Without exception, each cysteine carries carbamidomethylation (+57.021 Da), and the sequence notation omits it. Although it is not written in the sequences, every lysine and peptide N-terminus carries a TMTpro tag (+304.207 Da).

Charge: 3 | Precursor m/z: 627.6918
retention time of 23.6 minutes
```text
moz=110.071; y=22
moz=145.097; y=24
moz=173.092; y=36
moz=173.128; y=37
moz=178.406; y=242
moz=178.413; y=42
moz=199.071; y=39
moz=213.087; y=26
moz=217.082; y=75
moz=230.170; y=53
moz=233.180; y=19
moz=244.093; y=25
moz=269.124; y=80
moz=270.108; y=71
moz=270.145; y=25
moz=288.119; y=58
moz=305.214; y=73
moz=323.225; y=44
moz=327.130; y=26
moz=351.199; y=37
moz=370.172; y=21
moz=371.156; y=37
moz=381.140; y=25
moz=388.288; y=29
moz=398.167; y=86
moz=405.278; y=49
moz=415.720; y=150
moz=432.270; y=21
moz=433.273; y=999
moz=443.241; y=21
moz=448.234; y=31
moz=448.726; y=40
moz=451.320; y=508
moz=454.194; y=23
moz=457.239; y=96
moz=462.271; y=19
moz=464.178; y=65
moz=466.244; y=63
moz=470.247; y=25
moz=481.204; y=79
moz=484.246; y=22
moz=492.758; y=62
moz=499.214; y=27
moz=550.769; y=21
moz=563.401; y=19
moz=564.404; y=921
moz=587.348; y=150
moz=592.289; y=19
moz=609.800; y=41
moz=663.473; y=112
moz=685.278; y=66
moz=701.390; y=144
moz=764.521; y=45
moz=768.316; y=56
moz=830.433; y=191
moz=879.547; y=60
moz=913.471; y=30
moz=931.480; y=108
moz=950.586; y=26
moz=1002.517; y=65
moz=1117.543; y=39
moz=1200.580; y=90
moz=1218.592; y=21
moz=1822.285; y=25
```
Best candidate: QPGNETADTVLK
P(correct): 99%
Molecular formula: C69[13C]14H139N17[15N]4O27
Mass error: +1.9 ppm
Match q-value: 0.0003
Taxon: Homo sapiens
Neutral mass: 1880.054 Da
Fragment assignments: 433.27 [b1] | 564.40 [y2] | 451.32 [y1] | 830.43 [b5] | 587.35 [b3] | 701.39 [b4] | 663.47 [y3] | 931.48 [b6] | 1200.58 [b9-H2O] | 398.17 [int(PGNE)] | 269.12 [int(PGN)] | 217.08 [int(DT)] | 305.21 [cleaved tag] | 270.11 [int(TAD-H2O)] | 1002.52 [b7] | 879.55 [y5] | 288.12 [int(TAD)] | 405.28 [a1] | 764.52 [y4] | 1117.54 [b8] | 199.07 [int(DT-H2O)] | 173.09 [int(TA)] | 913.47 [b6-H2O] | 499.21 [int(PGNET)] | 950.59 [y6] | 244.09 [int(NE)] | 145.10 [int(TA-CO)] | 1218.59 [b9]

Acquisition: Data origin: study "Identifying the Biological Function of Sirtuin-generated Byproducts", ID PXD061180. This one is from Homo sapiens. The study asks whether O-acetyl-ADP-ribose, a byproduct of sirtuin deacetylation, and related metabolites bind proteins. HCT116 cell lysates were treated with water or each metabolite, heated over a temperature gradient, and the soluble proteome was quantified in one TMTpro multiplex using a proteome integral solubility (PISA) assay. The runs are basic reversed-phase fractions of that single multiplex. Recorded for this sample: strain: HCT116; material: cell lysate; extract: soluble fraction after 48-58 °C heat gradient; multiplexed treatments: water control, O-acetyl-ADP-ribose, ADP-ribose, nicotinamide, NAD, AMP (1 mM each). Digest: trypsin. The fragmentation method was HCD, and the measurements were made on Orbitrap Fusion Lumos.